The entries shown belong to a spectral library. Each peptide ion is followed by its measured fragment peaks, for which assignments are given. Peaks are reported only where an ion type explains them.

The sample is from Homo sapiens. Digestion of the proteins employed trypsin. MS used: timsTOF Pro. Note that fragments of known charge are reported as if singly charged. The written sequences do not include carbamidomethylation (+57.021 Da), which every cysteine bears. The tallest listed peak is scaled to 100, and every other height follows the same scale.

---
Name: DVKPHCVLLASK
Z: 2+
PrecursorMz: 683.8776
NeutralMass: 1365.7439
mzs: [418.263,494.221,531.344,630.429,737.354,790.455,836.402,1006.568,1024.563,1133.625,1152.657,1220.648,1366.757]
intensities: [9,3,5,4,3,11,3,7,48,5,9,12,100]
ann: ["y(4)","int(PHCV)","y(5)","y(6)","b(6)","y(7)","b(7)","y(9)-H2O","y(9)","b(10)","y(10)","b(11)","precursor"]
Est. probability: 0.99

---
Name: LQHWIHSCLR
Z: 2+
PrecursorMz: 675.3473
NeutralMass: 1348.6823
mzs: [324.144,362.181,379.207,448.228,535.265,537.294,565.291,672.324,678.368,768.382,785.415,798.403,815.440,971.491,1091.533,1108.549,1219.573,1236.603]
intensities: [5,10,30,6,10,4,24,55,17,4,71,3,3,56,3,100,12,13]
ann: ["int(HW)","b(3)-NH3","b(3)","y(3)","y(4)","a(4)","b(4)","y(5)","b(5)","y(6)-NH3","y(6)","b(6)-NH3","b(6)","y(7)","y(8)-NH3","y(8)","y(9)-NH3","y(9)"]
Est. probability: 0.99

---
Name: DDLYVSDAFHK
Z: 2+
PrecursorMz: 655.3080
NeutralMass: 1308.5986
mzs: [231.058,249.158,266.163,277.154,284.169,285.136,344.144,431.240,479.212,489.195,502.276,507.209,606.278,617.304,686.327,704.337,785.395,803.406,966.470,1079.556,1309.610]
intensities: [3,2,2,2,11,1,31,5,7,4,12,18,2,14,11,87,9,100,70,10,11]
ann: ["b(2)","int(LY-CO)","y(2)-H2O","int(LY)","y(2)","int(FH)","b(3)","y(3)","a(4)","b(4)-H2O","y(4)","b(4)","b(5)","y(5)","y(6)-H2O","y(6)","y(7)-H2O","y(7)","y(8)","y(9)","precursor"]
Est. probability: 0.99

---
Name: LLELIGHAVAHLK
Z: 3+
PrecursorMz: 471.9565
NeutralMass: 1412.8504
mzs: [308.166,365.189,388.227,473.786,474.289,638.389,650.893,758.417,775.444,776.460,832.480,945.570,1169.678]
intensities: [12,21,24,26,29,34,45,18,40,40,100,25,94]
ann: ["int(IGH)","int(GHAV)","y(7)++","b(9)++","b(9)++ 13C","y(6)","y(12)++","y(7)-NH3","y(7)","b(7)","y(8)","y(9)","y(11)-H2O"]
Est. probability: 0.99

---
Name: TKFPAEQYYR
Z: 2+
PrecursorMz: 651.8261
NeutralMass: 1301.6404
mzs: [359.208,360.189,377.219,501.249,643.321,758.351,829.390,926.439,1073.514,1201.601,1302.651]
intensities: [7,3,37,3,15,4,3,100,49,4,39]
ann: ["b(3)-H2O","b(3)-NH3","b(3)","y(3)","precursor-NH3++","y(5)","y(6)","y(7)","y(8)","y(9)","precursor"]
Est. probability: 0.99